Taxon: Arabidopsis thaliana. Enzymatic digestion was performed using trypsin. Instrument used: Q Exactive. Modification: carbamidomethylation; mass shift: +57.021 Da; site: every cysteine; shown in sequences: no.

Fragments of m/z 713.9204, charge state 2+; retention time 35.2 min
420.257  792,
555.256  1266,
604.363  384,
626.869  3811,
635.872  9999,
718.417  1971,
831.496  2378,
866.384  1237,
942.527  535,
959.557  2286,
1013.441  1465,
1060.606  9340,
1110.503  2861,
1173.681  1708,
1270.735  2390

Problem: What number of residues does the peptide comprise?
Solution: It contains 14 residues.

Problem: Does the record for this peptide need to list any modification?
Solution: Nope.

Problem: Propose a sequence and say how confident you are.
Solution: GVPLTQLNLASSVK (99%)

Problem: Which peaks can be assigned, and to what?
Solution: 604.363 y6 | 718.417 y7 | 831.496 y8 | 959.557 y9 | 1060.606 y10 | 1173.681 y11 | 1270.735 y12 | 635.872 y12^2 | 942.527 y9-17 | 626.869 y12-18^2

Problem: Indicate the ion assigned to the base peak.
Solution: m/z 635.872 is identified as y12^2, representing the last 12 residues (PLTQLNLASSVK), charge 2+.

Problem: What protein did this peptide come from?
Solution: Oxalate--CoA ligase (AAE3, Q9SMT7), residues 179 to 192 (shared; other genes: 2).

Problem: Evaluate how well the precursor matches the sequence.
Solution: theoretical_mz=713.9168; error=+5.0 ppm.

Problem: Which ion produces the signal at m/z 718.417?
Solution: The annotation at m/z 718.417 is y7, which stands for the last 7 residues (NLASSVK), charge 1+.